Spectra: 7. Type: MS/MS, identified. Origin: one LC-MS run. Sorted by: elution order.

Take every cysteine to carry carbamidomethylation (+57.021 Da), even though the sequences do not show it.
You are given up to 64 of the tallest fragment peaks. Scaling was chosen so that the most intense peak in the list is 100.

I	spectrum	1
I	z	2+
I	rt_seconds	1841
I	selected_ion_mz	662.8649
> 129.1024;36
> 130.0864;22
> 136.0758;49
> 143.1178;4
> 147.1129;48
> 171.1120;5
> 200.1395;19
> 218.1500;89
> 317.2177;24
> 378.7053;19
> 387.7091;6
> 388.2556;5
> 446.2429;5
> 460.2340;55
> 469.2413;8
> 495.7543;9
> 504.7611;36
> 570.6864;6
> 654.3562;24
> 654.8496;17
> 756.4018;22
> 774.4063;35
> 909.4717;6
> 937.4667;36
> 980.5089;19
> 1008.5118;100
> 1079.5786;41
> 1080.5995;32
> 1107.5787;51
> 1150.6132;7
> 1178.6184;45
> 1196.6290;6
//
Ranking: {"RSLTGSATYAVAK": 0.90}
Intensity explained: 98%
Bond coverage: 5 of 12
Observed mass: 1323.715 Da
Assigned peaks: y1-H2O at 129.1024, y1-NH3 at 130.0864, Y immonium at 136.0758, int AV-CO at 143.1178, y1 at 147.1129, int AV at 171.1120, y2-H2O at 200.1395, y2 at 218.1500, y3 at 317.2177, b8-H2O++ at 378.7053, b8++ at 387.7091, y4 at 388.2556, b9-H2O++ at 460.2340, b9++ at 469.2413, b10-H2O++ at 495.7543, b10++ at 504.7611, precursor-NH3++ at 654.3562, precursor-NH3++ isotope at 654.8496, b8-H2O at 756.4018, b8 at 774.4063, a9 at 909.4717, b9 at 937.4667, a10 at 980.5089, b10 at 1008.5118, a11 at 1079.5786, a11 isotope at 1080.5995, b11 at 1107.5787, y12-H2O at 1150.6132, b12 at 1178.6184

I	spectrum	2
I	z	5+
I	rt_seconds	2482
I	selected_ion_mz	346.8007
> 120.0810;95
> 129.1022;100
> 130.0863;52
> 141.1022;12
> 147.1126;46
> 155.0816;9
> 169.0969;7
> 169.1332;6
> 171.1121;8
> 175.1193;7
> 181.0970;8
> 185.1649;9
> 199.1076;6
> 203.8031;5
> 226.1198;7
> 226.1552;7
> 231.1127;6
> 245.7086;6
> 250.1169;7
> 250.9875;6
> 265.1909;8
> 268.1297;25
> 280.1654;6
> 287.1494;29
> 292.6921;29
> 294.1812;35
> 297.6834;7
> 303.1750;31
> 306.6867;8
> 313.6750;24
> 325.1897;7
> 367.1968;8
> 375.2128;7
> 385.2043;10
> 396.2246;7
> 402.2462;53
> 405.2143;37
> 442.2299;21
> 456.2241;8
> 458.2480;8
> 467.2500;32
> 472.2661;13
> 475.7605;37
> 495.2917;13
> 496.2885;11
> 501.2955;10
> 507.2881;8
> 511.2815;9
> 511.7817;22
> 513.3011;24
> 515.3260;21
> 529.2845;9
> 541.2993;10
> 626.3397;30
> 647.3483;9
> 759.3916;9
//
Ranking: {"VKPTSVPAFRPGAQFK": 0.90}
Intensity explained: 56%
Bond coverage: 7 of 15
Observed mass: 1728.967 Da
Assigned peaks: F immonium at 120.0810, y1-H2O at 129.1022, y1-NH3 at 130.0863, y1 at 147.1126, int PGA at 226.1198, y2 at 294.1812, b6-H2O++ at 297.6834, b6++ at 306.6867, int AFR at 375.2128, int PTSV at 385.2043, y3-NH3 at 405.2143, int FRPG at 458.2480, y8-NH3++ at 467.2500, int PAFR at 472.2661, y8++ at 475.7605, b5-H2O at 495.2917, y9++ at 511.2815, b5 at 513.3011, int PAFRPG at 626.3397, y6 at 647.3483

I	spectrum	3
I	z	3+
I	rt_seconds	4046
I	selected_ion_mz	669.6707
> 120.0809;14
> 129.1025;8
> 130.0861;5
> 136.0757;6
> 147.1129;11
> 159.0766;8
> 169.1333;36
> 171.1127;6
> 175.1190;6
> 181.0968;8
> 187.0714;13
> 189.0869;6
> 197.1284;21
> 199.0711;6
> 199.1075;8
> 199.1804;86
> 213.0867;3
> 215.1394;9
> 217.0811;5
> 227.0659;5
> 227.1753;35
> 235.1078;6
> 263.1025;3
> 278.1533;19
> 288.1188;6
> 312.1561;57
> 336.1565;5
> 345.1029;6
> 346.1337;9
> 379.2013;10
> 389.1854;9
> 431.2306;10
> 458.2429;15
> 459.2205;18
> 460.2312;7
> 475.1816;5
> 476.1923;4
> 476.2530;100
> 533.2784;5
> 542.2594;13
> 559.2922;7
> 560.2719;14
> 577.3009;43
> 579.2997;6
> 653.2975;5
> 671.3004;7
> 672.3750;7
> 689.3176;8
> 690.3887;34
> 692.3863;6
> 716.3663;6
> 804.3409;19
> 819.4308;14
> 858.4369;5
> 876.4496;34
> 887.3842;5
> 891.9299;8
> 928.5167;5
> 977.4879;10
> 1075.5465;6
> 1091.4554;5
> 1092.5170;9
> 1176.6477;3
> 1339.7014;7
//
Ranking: {"ILPVDFTEDTGELTPTMK": 0.99}
Intensity explained: 80%
Bond coverage: 10 of 17
Observed mass: 2005.990 Da
Assigned peaks: F immonium at 120.0809, y1-H2O at 129.1025, y1-NH3 at 130.0861, y1 at 147.1129, int TG at 159.0766, int PV-CO at 169.1333, int TP-CO at 171.1127, y3-H2O++ at 181.0968, int GE at 187.0714, int DT-CO at 189.0869, int PV at 197.1284, int DT-H2O at 199.0711, int TP at 199.1075, a2 at 199.1804, int LT at 215.1394, int DT at 217.0811, b2 at 227.1753, int DF-CO at 235.1078, int DF at 263.1025, y2 at 278.1533, int TGE at 288.1188, int PVD at 312.1561, y3 at 379.2013, y4-H2O at 458.2429, int PVDF at 459.2205, int PVDF isotope at 460.2312, y4 at 476.2530, y5-H2O at 559.2922, y5-NH3 at 560.2719, y5 at 577.3009, y12-NH3++ at 653.2975, y6-H2O at 672.3750, int PVDFTE at 689.3176, y6 at 690.3887, y7 at 819.4308, y8-H2O at 858.4369, y8 at 876.4496, y10 at 1092.5170

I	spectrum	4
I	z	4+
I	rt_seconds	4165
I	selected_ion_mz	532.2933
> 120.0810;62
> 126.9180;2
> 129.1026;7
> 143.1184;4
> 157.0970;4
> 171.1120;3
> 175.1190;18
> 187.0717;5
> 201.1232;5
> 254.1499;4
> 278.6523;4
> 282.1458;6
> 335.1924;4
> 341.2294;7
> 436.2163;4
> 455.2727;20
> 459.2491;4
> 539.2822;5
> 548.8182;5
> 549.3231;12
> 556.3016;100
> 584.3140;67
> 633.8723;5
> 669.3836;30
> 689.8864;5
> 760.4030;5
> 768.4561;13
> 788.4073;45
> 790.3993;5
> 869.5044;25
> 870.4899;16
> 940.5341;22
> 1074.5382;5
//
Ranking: {"RALNEFGVEGLATVIPFHR": 0.99}
Intensity explained: 88%
Bond coverage: 11 of 18
Observed mass: 2125.144 Da
Assigned peaks: F immonium at 120.0810, int GV-CO at 129.1026, int GL-CO at 143.1184, int GV at 157.0970, int GL at 171.1120, y1 at 175.1190, int EG at 187.0717, int TV at 201.1232, y4++ at 278.6523, y5++ at 335.1924, b3 at 341.2294, b4 at 455.2727, y3 at 459.2491, y4-NH3 at 539.2822, y4 at 556.3016, b5 at 584.3140, y5 at 669.3836, y13-NH3++ at 689.8864, a7 at 760.4030, y6 at 768.4561, b7 at 788.4073, y7 at 869.5044, y8 at 940.5341

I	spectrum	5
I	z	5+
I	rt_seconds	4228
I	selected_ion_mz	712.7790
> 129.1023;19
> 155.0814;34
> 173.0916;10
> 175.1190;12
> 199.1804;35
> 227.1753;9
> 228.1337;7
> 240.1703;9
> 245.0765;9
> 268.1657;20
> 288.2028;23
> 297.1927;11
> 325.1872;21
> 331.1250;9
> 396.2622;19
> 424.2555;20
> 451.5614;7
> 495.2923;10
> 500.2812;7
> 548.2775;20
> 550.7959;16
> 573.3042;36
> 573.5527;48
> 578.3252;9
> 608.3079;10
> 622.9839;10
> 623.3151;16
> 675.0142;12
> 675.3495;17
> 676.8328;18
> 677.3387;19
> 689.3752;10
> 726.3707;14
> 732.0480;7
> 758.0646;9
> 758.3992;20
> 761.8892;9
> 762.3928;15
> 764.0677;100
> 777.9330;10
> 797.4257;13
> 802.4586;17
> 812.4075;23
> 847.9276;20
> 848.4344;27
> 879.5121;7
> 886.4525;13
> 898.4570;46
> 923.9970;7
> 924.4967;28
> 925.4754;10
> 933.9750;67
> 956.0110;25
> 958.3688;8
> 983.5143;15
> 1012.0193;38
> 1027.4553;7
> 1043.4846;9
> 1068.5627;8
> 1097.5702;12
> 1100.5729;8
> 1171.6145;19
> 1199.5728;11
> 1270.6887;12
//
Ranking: {"LKEATVDEITAVPGIGVATATAVHDALRPDSSGAAR": 0.99}
Intensity explained: 62%
Bond coverage: 17 of 35
Observed mass: 3558.859 Da
Assigned peaks: int PG at 155.0814, int AT at 173.0916, y1 at 175.1190, int GIG at 228.1337, int DE at 245.0765, int AVP at 268.1657, int AVPG at 325.1872, b4-H2O at 424.2555, y13+++ at 451.5614, int PGIGVA at 495.2923, y6 at 548.2775, b10++ at 550.7959, y12++ at 608.3079, y19+++ at 622.9839, y19+++ isotope at 623.3151, y21+++ at 675.0142, y21+++ isotope at 675.3495, y13++ at 676.8328, y13++ isotope at 677.3387, y14++ at 726.3707, y15++ at 761.8892, y15++ isotope at 762.3928, y24+++ at 764.0677, y16++ at 812.4075, y17++ at 847.9276, y17++ isotope at 848.4344, b8 at 886.4525, y18++ at 898.4570, y19++ at 933.9750, y20++ at 983.5143, y21++ at 1012.0193, y22++ at 1068.5627, b10 at 1100.5729, b11 at 1171.6145, b12 at 1270.6887

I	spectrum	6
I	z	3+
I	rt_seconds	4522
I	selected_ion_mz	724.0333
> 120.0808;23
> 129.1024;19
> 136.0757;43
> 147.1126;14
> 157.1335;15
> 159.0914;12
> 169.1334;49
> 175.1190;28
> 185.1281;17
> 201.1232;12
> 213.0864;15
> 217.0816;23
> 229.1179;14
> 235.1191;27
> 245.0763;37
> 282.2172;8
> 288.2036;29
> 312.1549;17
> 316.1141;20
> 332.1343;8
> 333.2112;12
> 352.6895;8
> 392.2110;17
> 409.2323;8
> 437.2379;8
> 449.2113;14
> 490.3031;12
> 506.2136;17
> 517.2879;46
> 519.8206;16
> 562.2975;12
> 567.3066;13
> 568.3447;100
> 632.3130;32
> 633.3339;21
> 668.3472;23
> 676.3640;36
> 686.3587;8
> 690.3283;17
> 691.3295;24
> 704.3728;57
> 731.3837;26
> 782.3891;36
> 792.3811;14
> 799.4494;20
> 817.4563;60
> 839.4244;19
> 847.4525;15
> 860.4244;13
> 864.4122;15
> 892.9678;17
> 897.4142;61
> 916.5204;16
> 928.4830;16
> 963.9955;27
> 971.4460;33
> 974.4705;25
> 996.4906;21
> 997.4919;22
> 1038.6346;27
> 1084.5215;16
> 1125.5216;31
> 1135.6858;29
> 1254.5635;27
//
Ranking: {"HPDVLAALVEEVDNGGHELR": 0.99}
Intensity explained: 37%
Bond coverage: 14 of 19
Observed mass: 2169.078 Da
Assigned peaks: y1 at 175.1190, b2 at 235.1191, y2 at 288.2036, int PDV at 312.1549, b3-H2O at 332.1343, b7++ at 352.6895, b8++ at 409.2323, b4 at 449.2113, b5 at 562.2975, int PDVLAA at 567.3066, b6 at 633.3339, y6 at 668.3472, b7-H2O at 686.3587, b7 at 704.3728, y7 at 782.3891, b8-H2O at 799.4494, b8 at 817.4563, y8 at 897.4142, b9 at 916.5204, y9 at 996.4906, y9 isotope at 997.4919, y10 at 1125.5216, y11 at 1254.5635

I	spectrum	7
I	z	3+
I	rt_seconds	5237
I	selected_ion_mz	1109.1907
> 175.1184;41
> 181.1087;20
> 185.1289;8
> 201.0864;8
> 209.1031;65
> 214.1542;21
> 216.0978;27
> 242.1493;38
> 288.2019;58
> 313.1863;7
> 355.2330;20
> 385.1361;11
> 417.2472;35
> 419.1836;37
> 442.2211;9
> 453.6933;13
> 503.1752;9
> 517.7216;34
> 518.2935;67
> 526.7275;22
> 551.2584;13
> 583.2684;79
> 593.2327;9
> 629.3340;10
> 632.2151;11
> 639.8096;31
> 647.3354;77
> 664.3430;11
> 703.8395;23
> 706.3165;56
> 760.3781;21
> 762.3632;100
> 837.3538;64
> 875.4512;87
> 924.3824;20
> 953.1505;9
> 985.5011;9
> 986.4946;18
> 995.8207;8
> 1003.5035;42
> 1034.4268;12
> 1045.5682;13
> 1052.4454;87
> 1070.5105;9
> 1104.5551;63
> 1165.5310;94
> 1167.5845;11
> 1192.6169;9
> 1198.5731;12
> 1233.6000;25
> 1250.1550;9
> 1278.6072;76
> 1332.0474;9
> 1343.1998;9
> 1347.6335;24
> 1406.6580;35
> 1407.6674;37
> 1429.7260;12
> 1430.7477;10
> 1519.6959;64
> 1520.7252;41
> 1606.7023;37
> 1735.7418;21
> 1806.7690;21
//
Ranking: {"HAPGDDLMSQLIQIAESGDNETQLDETELR": 0.99}
Intensity explained: 89%
Bond coverage: 24 of 29
Observed mass: 3324.550 Da
Assigned peaks: y1 at 175.1184, a2 at 181.1087, int IA at 185.1289, int AE at 201.0864, b2 at 209.1031, int QL-CO at 214.1542, int SQ at 216.0978, int QL at 242.1493, y2 at 288.2019, int QIA at 313.1863, int QLI at 355.2330, int PGDD at 385.1361, y3 at 417.2472, b8++ at 419.1836, b9-H2O++ at 453.6933, b10-H2O++ at 517.7216, y4 at 518.2935, b10++ at 526.7275, b11++ at 583.2684, b6 at 593.2327, y5-H2O at 629.3340, b12++ at 639.8096, y5 at 647.3354, b13++ at 703.8395, b7 at 706.3165, b14++ at 760.3781, y6 at 762.3632, b8 at 837.3538, y7 at 875.4512, b9 at 924.3824, y8-H2O at 985.5011, y8-NH3 at 986.4946, y8 at 1003.5035, b10-H2O at 1034.4268, b10 at 1052.4454, y9 at 1104.5551, b11 at 1165.5310, y10 at 1233.6000, b12 at 1278.6072, y11 at 1347.6335, b13 at 1406.6580, b13 isotope at 1407.6674, y13 at 1519.6959, y14 at 1606.7023, y15 at 1735.7418, y16 at 1806.7690

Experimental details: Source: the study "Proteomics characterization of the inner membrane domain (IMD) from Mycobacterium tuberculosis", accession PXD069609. This one is from Mycobacterium tuberculosis TBR27. Enzyme used for proteolysis: trypsin. Spectra were acquired on Q Exactive.